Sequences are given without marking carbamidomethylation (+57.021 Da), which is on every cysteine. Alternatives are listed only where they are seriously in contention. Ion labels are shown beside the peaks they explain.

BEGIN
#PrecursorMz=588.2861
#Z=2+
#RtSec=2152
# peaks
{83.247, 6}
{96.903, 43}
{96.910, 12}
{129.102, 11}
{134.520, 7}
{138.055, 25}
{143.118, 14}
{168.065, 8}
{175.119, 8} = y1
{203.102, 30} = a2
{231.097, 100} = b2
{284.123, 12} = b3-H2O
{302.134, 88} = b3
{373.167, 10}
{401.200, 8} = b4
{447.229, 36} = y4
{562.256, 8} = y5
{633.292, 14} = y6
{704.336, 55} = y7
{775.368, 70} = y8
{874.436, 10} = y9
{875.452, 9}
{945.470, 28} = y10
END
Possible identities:
- TEAVAAADSQGR 0.99
Modified residues: none; Monoisotopic mass: 1174.5578 Da; Precursor mass error: -0.2 ppm; Explained intensity: 76%; Bond coverage: 8 of 11; Observed mass: 1174.558 Da

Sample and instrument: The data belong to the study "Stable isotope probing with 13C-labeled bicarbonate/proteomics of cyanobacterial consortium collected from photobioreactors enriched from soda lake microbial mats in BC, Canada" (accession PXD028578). Protease for the digest: trypsin. The fragmentation method was HCD, and the measurements were made on Q Exactive.